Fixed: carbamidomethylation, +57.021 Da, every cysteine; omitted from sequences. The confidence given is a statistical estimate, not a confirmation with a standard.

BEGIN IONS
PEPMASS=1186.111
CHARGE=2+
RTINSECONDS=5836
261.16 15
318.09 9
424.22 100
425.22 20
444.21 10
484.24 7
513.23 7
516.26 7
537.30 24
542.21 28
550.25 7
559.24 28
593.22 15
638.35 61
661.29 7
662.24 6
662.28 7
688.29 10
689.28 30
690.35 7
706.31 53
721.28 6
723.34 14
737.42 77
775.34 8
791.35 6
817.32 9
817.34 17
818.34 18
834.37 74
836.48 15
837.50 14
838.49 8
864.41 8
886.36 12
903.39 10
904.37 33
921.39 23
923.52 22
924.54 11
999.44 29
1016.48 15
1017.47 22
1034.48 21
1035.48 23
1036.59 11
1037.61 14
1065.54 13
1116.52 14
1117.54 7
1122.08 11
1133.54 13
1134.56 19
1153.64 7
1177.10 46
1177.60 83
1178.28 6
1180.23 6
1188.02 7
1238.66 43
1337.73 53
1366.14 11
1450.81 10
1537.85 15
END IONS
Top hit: QISDDFQSIVSDLSVVTIYGGK
Conf.: almost certain
Monoisotopic mass: 2370.1955 Da
Stretches of unproven order: S3-D4, S11-D12, G20-K22
Assignments: 424.22 y4, 1177.60 precursor-NH3^2, 737.42 y7, 834.37 b7, 638.35 y6, 706.31 b6, 1337.73 y13, 1177.10 precursor-H2O^2, 1238.66 y12, 904.37 b8-NH3, 689.28 b6-NH3, 542.21 b5-NH3, 559.24 b5, 537.30 y5, 921.39 b8, 1035.48 b9 M+1, 923.52 y9, 1017.47 b9-NH3, 1034.48 b9, 817.34 b7-NH3, 1016.48 b9-H2O, 1537.85 y15, 836.48 y8, 261.16 y3, 1116.52 b10-NH3, 1065.54 y20^2, 1133.54 b10, 1036.59 y10, 1122.08 y21^2, 903.39 b8-H2O, 1450.81 y14, 444.21 b4, 688.29 b6-H2O

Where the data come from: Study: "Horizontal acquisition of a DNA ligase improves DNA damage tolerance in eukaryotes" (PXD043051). Derived from Adineta vaga. Sample conditions: material: whole animal soluble protein extract. Enzymatic digestion was performed using trypsin. The instrument used was timsTOF Pro.